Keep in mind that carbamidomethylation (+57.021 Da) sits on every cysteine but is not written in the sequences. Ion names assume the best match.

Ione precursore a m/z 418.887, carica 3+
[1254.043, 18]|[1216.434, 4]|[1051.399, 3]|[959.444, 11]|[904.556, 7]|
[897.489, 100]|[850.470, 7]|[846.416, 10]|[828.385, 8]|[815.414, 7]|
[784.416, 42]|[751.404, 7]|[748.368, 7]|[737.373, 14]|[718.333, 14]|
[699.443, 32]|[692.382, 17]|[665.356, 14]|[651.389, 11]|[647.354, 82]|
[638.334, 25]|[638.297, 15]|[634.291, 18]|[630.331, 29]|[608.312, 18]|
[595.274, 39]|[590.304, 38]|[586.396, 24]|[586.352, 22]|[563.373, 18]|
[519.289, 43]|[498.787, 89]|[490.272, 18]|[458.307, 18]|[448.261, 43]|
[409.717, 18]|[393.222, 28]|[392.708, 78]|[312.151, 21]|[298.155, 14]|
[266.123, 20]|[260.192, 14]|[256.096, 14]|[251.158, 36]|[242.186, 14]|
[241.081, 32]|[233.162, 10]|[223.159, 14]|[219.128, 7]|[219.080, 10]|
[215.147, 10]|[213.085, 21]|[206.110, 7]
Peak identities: 260.192 y2, 448.261 y4, 519.289 y5, 647.354 y6, 784.416 y7, 392.708 y7^2, 897.489 y8, 498.787 y9^2, 608.312 b5, 242.186 y2-H2O, 630.331 y6-NH3, 490.272 y9-NH3^2, 241.081 b2-H2O, 590.304 b5-H2O, 846.416 b8-H2O, 266.123 internal HQ
Top candidate: EEVIHQAGMLK, 99%
Mods: none
Chemical formula: C54H91N15O17S
Explained intensity: 54%
Order not fixed by the main ion series: G8-M9, L10-K11

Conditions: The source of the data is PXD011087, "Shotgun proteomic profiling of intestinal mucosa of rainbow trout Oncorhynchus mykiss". The sample was prepared from Oncorhynchus mykiss. The sample: material: posterior intestinal mucosa; treatment: Yersinia ruckeri biotype 2 (A7959-11) bath exposure; time: 3 days post exposure; extract: FASP tryptic digest. enzyme=trypsin. Instrument for these spectra: TripleTOF 5600.